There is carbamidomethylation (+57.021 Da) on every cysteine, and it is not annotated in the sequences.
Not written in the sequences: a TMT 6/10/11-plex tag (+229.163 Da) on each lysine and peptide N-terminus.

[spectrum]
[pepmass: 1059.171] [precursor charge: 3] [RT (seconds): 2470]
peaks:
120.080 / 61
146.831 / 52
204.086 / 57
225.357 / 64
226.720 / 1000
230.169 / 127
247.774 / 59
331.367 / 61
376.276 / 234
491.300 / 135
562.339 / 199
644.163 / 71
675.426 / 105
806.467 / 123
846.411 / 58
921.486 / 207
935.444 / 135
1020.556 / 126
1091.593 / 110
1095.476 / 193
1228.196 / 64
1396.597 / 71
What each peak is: 120.08 -> imm(F); 230.17 -> cleaved tag; 376.28 -> y1; 491.30 -> y2; 562.34 -> y3; 675.43 -> y4; 806.47 -> y5; 846.41 -> b7-H2O; 921.49 -> y6; 935.44 -> b8; 1020.56 -> y7; 1091.59 -> y8; 1095.48 -> b9
Rank 1: TASCGGTACVNSFGDEQLAVDMLADK
Confidence in the match: good, 90%
Chemical formula: C126[13C]8H217N33[15N]2O47S3
Matched intensity: 55%
Bond coverage: 10 of 25
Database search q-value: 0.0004
Residues the ladder does not order: T1-A8, V10-L18

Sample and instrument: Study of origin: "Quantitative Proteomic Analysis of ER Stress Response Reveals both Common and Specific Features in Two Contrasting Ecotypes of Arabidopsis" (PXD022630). Sample from Arabidopsis thaliana. Recorded for this sample: material: whole seedlings. Cleaved with trypsin. Acquisition details: instrument Q Exactive, fragmentation HCD.